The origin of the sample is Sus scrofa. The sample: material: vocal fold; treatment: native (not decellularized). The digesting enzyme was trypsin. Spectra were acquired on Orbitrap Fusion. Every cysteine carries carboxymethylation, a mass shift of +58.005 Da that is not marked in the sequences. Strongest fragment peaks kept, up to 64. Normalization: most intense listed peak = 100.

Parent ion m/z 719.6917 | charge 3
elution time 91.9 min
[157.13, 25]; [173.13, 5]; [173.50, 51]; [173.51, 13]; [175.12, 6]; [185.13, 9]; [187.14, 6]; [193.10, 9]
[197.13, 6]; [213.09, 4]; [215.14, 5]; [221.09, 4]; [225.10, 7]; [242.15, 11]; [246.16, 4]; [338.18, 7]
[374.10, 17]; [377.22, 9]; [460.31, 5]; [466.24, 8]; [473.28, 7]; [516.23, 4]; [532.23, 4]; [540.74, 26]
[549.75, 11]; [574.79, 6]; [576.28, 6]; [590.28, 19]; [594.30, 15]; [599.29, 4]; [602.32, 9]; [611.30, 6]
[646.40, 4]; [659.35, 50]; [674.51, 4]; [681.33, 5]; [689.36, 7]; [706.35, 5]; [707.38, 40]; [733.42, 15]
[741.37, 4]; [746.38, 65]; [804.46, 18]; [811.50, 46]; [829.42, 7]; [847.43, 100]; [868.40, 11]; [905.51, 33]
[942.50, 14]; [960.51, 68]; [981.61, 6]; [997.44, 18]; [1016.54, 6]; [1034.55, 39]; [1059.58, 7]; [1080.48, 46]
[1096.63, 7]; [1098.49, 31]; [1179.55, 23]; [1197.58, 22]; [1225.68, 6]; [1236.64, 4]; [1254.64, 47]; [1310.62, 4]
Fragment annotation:
y1+	175.12
y2+	246.16
y4+	473.28
y5+	602.32
y6+	659.35
y7+	746.38
y8+	847.43
y9+	960.51
y10+	1059.58
b2+	225.10
b3+	338.18
b4+	466.24
b5+	594.30
b6+	707.38
b7+	868.40
b8+	997.44
b9+	1098.49
b9++	549.75
b12++	706.35
y8-H2O+	829.42
y9-H2O+	942.50
b5-H2O+	576.28
b9-H2O+	1080.48
b9-H2O++	540.74
b10-H2O+	1179.55
b10-H2O++	590.28
internal-LT-CO	187.14
internal-LT-H2O	197.13
internal-LT	215.14
Suggested sequence: SHIQQICETVLTSGENLAR [0.99]
Elemental formula: C89H149N27O33S
Precursor mass error: +0.0 ppm
Bond coverage: 16 of 18
Probable co-eluting peptide: ALGYETASWSLIK (2+), giving b2+ 185.13, b3+ 242.15, y4+ 460.31, y5+ 646.40, y6+ 733.42, y7+ 804.46, y8+ 905.51, y9+ 1034.55, y11+ 1254.64